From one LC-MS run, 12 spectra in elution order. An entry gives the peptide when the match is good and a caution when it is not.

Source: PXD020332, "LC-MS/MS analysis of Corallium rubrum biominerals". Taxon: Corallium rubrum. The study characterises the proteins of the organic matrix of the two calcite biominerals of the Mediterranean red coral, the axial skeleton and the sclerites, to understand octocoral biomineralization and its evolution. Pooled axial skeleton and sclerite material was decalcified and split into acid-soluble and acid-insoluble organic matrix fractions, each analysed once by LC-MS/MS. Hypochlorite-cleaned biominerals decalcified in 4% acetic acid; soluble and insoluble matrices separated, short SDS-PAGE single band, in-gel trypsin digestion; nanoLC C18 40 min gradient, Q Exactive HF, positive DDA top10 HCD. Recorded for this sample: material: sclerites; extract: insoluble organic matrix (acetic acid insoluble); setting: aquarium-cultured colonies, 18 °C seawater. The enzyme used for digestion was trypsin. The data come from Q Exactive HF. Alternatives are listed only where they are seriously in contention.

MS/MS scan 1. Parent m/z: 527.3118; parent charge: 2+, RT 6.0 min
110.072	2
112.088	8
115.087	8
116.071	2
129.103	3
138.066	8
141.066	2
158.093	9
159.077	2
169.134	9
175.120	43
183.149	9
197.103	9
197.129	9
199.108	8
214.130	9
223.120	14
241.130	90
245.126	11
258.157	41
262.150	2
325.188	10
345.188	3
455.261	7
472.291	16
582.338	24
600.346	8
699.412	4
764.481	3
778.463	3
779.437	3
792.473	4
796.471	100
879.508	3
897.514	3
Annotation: y1 +R = 175.120; y2 +S = 262.150; y4 +PI = 472.291; y5 +Q = 600.346; y6 +V = 699.412; y7 +P = 796.471; b2 +TR = 258.157; b5 +PVQ = 582.338; b7 +PI = 792.473; b8 +S = 879.508; y1-NH3 = 158.093; y2-NH3 = 245.126; y4-NH3 = 455.261; y7-H2O = 778.463; y7-NH3 = 779.437; b2-NH3 = 241.130; a7 = 764.481; int(PV-CO) = 169.134; int(PV) = 197.129; int(PVQ) = 325.188; imm R-NH3 = 112.088
Call: TRPVQPISR (near certain, 99%)
PTMs: none
Calculated monoisotopic mass: 1052.6091 Da
Explained intensity: 83%
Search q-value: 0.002
Specificity: one end was not made by the enzyme

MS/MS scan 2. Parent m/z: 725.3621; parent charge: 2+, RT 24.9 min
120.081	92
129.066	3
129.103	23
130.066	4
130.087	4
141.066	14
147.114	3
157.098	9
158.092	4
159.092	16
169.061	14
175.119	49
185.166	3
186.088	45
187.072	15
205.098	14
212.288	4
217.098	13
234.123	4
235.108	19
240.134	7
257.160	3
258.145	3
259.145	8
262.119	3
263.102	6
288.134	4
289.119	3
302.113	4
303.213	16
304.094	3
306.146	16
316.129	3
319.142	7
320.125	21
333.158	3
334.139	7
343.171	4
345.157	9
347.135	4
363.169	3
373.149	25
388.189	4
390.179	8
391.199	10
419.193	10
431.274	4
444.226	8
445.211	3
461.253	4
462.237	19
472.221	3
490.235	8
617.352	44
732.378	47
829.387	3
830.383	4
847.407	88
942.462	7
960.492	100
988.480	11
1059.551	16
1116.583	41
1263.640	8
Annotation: y1 +R = 175.119; y2 +K = 303.213; y3 +Q = 431.274; y4 +W = 617.352; y5 +D = 732.378; y6 +N(deam) = 847.407; y7 +L = 960.492; y8 +V = 1059.551; y9 +G = 1116.583; y10 +F = 1263.640; b2 +AN(deam) = 187.072; b3 +F = 334.139; b5 +GV = 490.235; y1-NH3 = 158.092; y6-H2O = 829.387; y6-NH3 = 830.383; b2-H2O = 169.061; b3-H2O = 316.129; b4-H2O = 373.149; b5-H2O = 472.221; a3 = 306.146; a5 = 462.237; int(GV-CO) = 129.103; int(GV) = 157.098; int(FG) = 205.098; int(N(deam)F-CO) = 235.108; int(QK) = 257.160; int(N(deam)F) = 263.102; int(DW) = 302.113; int(N(deam)FG) = 320.125; int(N(deam)FGV) = 419.193; imm F = 120.081; imm W = 159.092
Call: AN(deam)FGVLN(deam)DWQKR (likely, 70%); or ANFGVLN(deam)DWQKR as its M+1 isotope (long shot, 25%)
Deamidation and a 13C precursor both add about 1 Da.

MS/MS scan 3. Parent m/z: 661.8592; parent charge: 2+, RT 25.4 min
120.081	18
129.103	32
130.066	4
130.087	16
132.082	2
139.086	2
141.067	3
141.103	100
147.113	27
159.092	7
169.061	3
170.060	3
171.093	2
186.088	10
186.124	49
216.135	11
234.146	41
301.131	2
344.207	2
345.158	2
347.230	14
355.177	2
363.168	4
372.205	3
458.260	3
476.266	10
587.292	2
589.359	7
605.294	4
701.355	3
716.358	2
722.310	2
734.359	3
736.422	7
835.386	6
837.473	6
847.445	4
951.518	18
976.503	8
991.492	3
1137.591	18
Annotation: y1 +K = 147.113; y2 +S = 234.146; y3 +L = 347.230; y4 +E = 476.266; y5 +I = 589.359; y6 +F = 736.422; y7 +T = 837.473; y8 +N = 951.518; y9 +W = 1137.591; b1 +(cam)-K = 186.124; b2 +W = 372.205; b4 +NT = 587.292; b5 +F = 734.359; b6 +I = 847.445; b7 +E = 976.503; y1-H2O = 129.103; y1-NH3 = 130.087; y2-H2O = 216.135; b2-NH3 = 355.177; b5-H2O = 716.358; a2 = 344.207; a3 = 458.260; int(WN) = 301.131; int(NTF-H2O) = 345.158; int(NTF) = 363.168; imm F = 120.081; imm W = 159.092
Call: (cam)-KWNTFIELSK (very likely, 85%); or none of these (long shot, 15%)
PTMs: carbamidomethylation on the N-terminus
Calculated monoisotopic mass: 1321.7030 Da
Explained intensity: 68%
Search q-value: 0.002

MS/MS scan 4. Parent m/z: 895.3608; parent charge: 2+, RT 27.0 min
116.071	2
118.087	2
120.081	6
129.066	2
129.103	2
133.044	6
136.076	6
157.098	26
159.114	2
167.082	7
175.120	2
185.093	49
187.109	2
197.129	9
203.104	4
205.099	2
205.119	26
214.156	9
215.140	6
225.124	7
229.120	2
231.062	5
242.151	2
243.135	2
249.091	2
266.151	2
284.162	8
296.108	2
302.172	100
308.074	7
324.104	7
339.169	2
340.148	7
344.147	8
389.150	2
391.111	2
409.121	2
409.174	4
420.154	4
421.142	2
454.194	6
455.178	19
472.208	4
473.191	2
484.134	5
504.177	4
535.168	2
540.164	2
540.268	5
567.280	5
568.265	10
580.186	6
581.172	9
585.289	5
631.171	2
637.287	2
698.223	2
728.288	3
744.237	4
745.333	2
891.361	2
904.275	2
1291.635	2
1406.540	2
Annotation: y1 +V = 118.087; y2 +S = 205.119; y3 +P = 302.172; b2 +QL = 242.151; b4 +DD = 472.208; b5 +L = 585.289; y2-H2O = 187.109; y3-H2O = 284.162; b2-NH3 = 225.124; b3-H2O = 339.169; b3-NH3 = 340.148; b4-H2O = 454.194; b4-NH3 = 455.178; b5-H2O = 567.280; b5-NH3 = 568.265; b6-NH3 = 728.288; b7-NH3 = 891.361; a2 = 214.156; int(PS-CO) = 157.098; int(PS-H2O) = 167.082; int(PS) = 185.093; int(LD) = 229.120; int(DD) = 231.062; int(M(ox)T) = 249.091; int(C(cam)Y-CO) = 296.108; int(C(cam)M(ox)) = 308.074; int(C(cam)Y) = 324.104; int(LDD) = 344.147; int(DLC(cam)) = 389.150; int(C(cam)M(ox)T-H2O) = 391.111; int(C(cam)M(ox)T) = 409.121; int(M(ox)TGN(deam)) = 421.142; int(C(cam)YC(cam)) = 484.134; int(DDLC(cam)) = 504.177; int(C(cam)YC(cam)M(ox)) = 631.171; imm C(cam) = 133.044; imm Y = 136.076
Call: QLDDLC(cam)YC(cam)M(ox)TGN(deam)PSV (likely, 80%); or QLDDLC(cam)YC(cam)M(ox)TGNPSV as its M+1 isotope (long shot, 15%)
Deamidation and a 13C precursor both add about 1 Da.

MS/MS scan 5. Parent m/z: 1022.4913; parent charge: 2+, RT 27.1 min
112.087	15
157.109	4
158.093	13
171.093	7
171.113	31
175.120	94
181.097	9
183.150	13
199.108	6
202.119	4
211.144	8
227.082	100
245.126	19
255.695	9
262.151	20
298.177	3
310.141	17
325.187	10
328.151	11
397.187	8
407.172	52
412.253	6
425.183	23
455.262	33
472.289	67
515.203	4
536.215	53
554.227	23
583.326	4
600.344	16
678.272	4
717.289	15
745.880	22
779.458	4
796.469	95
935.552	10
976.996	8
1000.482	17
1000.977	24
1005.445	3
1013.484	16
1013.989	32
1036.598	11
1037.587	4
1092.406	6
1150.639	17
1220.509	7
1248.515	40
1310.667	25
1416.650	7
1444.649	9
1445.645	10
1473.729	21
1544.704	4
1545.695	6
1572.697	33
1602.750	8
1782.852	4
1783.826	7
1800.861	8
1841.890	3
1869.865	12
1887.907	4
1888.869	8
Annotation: -
Call: unknown

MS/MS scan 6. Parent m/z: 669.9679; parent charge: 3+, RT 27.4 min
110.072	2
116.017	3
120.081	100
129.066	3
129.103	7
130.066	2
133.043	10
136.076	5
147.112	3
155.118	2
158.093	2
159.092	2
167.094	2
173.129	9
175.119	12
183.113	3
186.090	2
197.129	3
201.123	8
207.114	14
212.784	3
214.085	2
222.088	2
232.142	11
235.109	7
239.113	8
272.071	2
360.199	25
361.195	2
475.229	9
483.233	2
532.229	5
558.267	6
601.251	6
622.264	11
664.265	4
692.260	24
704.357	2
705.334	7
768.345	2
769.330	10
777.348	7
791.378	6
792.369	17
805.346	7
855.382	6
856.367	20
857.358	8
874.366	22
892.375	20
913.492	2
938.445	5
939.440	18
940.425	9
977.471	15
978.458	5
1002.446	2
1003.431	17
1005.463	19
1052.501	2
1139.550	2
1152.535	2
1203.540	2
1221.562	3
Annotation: y1 +R = 175.119; y2 +G = 232.142; y3 +Q = 360.199; y4 +N(deam) = 475.229; y5 +M(ox) = 622.264; y6 +F = 769.330; y7 +S = 856.367; y8 +F = 1003.431; y10 +SI = 1203.540; b4 = 532.229; b5 +C(cam) = 692.260; b6 +I = 805.346; b7 +S = 892.375; b8 +I = 1005.463; b9 +F = 1152.535; y1-NH3 = 158.093; y5-CH4SO = 558.267; y6-CH4SO = 705.334; y7-CH4SO = 792.369; y10-CH4SO = 1139.550; b7-H2O = 874.366; b10-H2O = 1221.562; a5 = 664.265; a6 = 777.348; a8 = 977.471; int(IS-CO) = 173.129; int(IS-H2O) = 183.113; int(IS) = 201.123; int(FS-CO) = 207.114; int(FS) = 235.109; imm F = 120.081; imm C(cam) = 133.043
Call: RQC(cam)SC(cam)ISIFSFM(ox)N(deam)QGR (very likely, 95%); or RQC(cam)SC(cam)ISIFSFM(ox)NQ(deam)GR (long shot, 5%)
Localization is not certain.
PTMs: carbamidomethylation on C3, carbamidomethylation on C5, oxidation on M12 and deamidation on N13
Calculated monoisotopic mass: 2006.8761 Da
Explained intensity: 77%
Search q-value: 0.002

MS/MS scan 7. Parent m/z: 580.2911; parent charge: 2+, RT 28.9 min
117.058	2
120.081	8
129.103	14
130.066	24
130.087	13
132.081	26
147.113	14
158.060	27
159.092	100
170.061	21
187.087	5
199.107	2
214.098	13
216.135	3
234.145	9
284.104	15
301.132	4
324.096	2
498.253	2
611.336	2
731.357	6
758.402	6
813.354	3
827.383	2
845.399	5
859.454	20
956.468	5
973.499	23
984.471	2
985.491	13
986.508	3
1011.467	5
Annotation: y1 +K = 147.113; y2 +S = 234.145; y4 +E(na)L = 498.253; y5 +I = 611.336; y6 +F = 758.402; y7 +T = 859.454; y8 +N = 973.499; b2 +WN = 301.132; b6 = 813.354; y1-H2O = 129.103; y1-NH3 = 130.087; y2-H2O = 216.135; y8-NH3 = 956.468; b2-NH3 = 284.104; imm F = 120.081; imm W = 159.092
Call: WNTFIELSK plus a sodium ion in place of a proton (+21.982 Da), site not determined (very likely, 90%)

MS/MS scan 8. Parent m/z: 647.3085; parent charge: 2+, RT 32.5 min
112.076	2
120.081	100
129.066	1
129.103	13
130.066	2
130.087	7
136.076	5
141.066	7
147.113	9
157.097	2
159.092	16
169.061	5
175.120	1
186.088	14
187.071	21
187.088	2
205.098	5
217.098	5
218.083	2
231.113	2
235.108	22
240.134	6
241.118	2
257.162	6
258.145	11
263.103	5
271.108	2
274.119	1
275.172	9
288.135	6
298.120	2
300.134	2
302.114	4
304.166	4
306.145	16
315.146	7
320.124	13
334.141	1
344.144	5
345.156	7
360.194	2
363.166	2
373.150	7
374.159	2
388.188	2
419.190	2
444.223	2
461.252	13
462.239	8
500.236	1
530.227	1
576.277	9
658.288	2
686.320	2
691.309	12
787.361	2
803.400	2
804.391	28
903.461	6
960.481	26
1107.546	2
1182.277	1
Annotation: y1 +K = 147.113; y2 +Q = 275.172; y3 +W = 461.252; y4 +D = 576.277; y5 +N(deam) = 691.309; y6 +L = 804.391; y7 +V = 903.461; y8 +G = 960.481; y9 +F = 1107.546; b2 +AN(deam) = 187.071; b3 +F = 334.141; y1-H2O = 129.103; y1-NH3 = 130.087; y2-H2O = 257.162; y2-NH3 = 258.145; y3-NH3 = 444.223; y6-NH3 = 787.361; b2-H2O = 169.061; b4-H2O = 373.150; a3 = 306.145; int(GV) = 157.097; int(FG) = 205.098; int(N(deam)F-CO) = 235.108; int(N(deam)F) = 263.103; int(DW-CO) = 274.119; int(DW) = 302.114; int(FGV) = 304.166; int(WQ) = 315.146; int(N(deam)FG) = 320.124; int(LN(deam)D) = 344.144; int(LN(deam)DW) = 530.227; imm F = 120.081; imm W = 159.092
Call: AN(deam)FGVLN(deam)DWQK (near certain, 98%)
PTMs: deamidation on N2 and deamidation on N7
Calculated monoisotopic mass: 1292.6037 Da
Explained intensity: 80%

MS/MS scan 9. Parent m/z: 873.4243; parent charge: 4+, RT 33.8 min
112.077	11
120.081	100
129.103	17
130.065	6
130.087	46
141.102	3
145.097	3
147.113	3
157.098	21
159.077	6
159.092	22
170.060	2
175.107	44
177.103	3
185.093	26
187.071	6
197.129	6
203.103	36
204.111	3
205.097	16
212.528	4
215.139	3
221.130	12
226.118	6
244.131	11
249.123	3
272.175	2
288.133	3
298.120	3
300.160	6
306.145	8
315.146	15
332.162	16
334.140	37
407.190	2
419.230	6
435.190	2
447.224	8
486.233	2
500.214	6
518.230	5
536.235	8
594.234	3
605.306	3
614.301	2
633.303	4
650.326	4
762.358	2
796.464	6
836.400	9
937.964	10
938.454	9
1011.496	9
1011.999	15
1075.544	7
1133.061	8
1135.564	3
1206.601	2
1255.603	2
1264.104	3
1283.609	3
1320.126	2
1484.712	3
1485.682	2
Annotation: y7 = 796.464; y16++ = 937.964; y17++ +F = 1011.496; y18++ +K = 1075.544; y19++ +N(deam) = 1133.061; y20++ +F = 1206.601; b2 +TT = 203.103; b4 +FG = 407.190; b5 +E = 536.235; b14++ = 836.400; b2-H2O = 185.093; b3-H2O = 332.162; b5-H2O = 518.230; a2 = 175.107; int(GE-CO) = 159.077; int(FG-CO) = 177.103; int(GE) = 187.071; int(PV) = 197.129; int(FG) = 205.097; int(TF-CO) = 221.130; int(QP) = 226.118; int(N(deam)K) = 244.131; int(TF) = 249.123; int(TFG-H2O) = 288.133; int(TFG) = 306.145; int(WQ) = 315.146; int(FGE) = 334.140; int(TFGE) = 435.190; int(FGEI) = 447.224; int(GEIW) = 486.233; imm F = 120.081; imm W = 159.092; y17++ isotope = 1011.999
Call: TTFGEIWQNFN(deam)KFGPTEYC(cam)NTRPVQPISR as its M+2 isotope (very likely, 85%); or none of these (long shot, 15%)
PTMs: deamidation on N11 and carbamidomethylation on C19
Calculated monoisotopic mass: 3487.6619 Da
Explained intensity: 71%

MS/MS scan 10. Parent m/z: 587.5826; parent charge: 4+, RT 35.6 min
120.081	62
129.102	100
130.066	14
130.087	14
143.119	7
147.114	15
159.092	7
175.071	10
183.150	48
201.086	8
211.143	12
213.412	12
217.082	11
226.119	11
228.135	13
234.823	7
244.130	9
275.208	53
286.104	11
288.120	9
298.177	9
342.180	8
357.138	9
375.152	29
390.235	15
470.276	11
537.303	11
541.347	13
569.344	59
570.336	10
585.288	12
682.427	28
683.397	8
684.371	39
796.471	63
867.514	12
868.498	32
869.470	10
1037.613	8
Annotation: y1 +K = 147.114; y2 +K = 275.208; y3 +N(deam) = 390.235; y4 +F = 537.303; y5 +F = 684.371; y7 +AL = 868.498; b5 = 470.276; b6 +V = 569.344; b7 +I = 682.427; b8 +N = 796.471; y1-H2O = 129.102; y1-NH3 = 130.087; b2-NH3 = 211.143; a6 = 541.347; int(SS) = 175.071; int(EA) = 201.086; int(SE) = 217.082; int(IN) = 228.135; int(N(deam)K) = 244.130; int(SEA) = 288.120; int(PLS) = 298.177; int(VGQG) = 342.180; int(SSEA) = 375.152; int(PLSSEA) = 585.288; imm F = 120.081
Call: KVGQGVINPLSSEAVALFFN(deam)KK (very likely, 90%)
PTMs: deamidation on N20
Calculated monoisotopic mass: 2346.2947 Da
Explained intensity: 79%
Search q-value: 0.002

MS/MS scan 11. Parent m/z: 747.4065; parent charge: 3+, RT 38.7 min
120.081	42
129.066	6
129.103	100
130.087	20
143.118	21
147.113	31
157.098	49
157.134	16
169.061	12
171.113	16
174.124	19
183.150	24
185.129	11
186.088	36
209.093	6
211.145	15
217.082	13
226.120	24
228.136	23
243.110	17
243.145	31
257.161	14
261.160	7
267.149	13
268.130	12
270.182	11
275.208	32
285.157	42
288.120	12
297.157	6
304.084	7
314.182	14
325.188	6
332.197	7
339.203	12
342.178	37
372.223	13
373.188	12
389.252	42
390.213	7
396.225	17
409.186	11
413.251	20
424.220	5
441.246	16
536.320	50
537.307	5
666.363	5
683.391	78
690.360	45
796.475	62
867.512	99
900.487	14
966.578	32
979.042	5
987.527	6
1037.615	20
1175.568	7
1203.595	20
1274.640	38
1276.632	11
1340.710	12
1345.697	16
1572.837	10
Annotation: -
Call: unassigned

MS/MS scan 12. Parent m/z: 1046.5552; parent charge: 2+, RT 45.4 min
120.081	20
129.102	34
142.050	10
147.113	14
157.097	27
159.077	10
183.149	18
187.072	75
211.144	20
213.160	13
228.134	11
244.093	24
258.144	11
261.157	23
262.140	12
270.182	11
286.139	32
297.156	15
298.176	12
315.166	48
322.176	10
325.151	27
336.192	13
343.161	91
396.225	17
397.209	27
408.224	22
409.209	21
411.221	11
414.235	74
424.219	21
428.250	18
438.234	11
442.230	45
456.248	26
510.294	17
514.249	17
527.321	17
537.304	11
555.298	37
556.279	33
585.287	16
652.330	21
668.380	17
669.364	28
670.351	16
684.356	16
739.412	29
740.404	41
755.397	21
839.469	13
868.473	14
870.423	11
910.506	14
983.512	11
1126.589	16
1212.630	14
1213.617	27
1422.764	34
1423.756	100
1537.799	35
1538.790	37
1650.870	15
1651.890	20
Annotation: y1 +K = 147.113; y2 +N(deam) = 262.140; y3 +F = 409.209; y4 +F = 556.279; y6 +AL = 740.404; y7 +V = 839.469; y8 +A = 910.506; y10 +SE = 1126.589; y11 +S = 1213.617; y14 +NPL = 1537.799; y15 +I = 1650.870; b2 +VG = 157.097; b3 +Q(deam) = 286.139; b4 +G = 343.161; b5 +V = 442.230; b7 +IN = 669.364; b15 = 1423.756; b4-H2O = 325.151; b5-H2O = 424.219; b6-H2O = 537.304; b7-NH3 = 652.330; a2 = 129.102; a3 = 258.144; a4 = 315.166; a5 = 414.235; int(GQ(deam)-CO) = 159.077; int(PL-CO) = 183.149; int(GQ(deam)) = 187.072; int(PL) = 211.144; int(VI) = 213.160; int(IN) = 228.134; int(GQ(deam)G) = 244.093; int(GVI) = 270.182; int(PLS) = 298.176; int(PLSSE) = 514.249; int(PLSSEA) = 585.287; imm F = 120.081; y14 isotope = 1538.790
Call: VGQ(deam)GVINPLSSEAVALFFN(deam)K (near certain, 99%)
PTMs: deamidation on Q3 and deamidation on N19
Calculated monoisotopic mass: 2091.0888 Da
Explained intensity: 70%